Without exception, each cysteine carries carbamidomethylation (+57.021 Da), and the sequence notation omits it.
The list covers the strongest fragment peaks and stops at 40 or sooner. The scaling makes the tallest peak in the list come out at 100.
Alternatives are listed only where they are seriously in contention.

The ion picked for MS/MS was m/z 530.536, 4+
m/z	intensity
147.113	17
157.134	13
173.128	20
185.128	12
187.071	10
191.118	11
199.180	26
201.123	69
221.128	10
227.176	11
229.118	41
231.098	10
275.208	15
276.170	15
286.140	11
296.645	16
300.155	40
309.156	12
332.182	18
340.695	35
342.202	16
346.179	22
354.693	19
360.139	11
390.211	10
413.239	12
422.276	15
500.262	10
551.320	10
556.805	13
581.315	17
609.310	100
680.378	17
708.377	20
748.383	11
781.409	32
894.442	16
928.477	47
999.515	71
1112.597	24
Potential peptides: {"GHHEAELKPLAQSHATKHK": "tentative, 60%"}
Fragment assignments: 147.113 -> y1; 231.098 -> b4^2; 500.262 -> b9^2; 556.805 -> b10^2; 999.515 -> b9; 1112.597 -> b10

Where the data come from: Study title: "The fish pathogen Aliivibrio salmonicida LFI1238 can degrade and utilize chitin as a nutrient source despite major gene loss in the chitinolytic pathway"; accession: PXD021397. Organism: Aliivibrio salmonicida LFI1238. Proteins were subjected to digestion with trypsin. MS/MS on Q Exactive, fragmentation by HCD.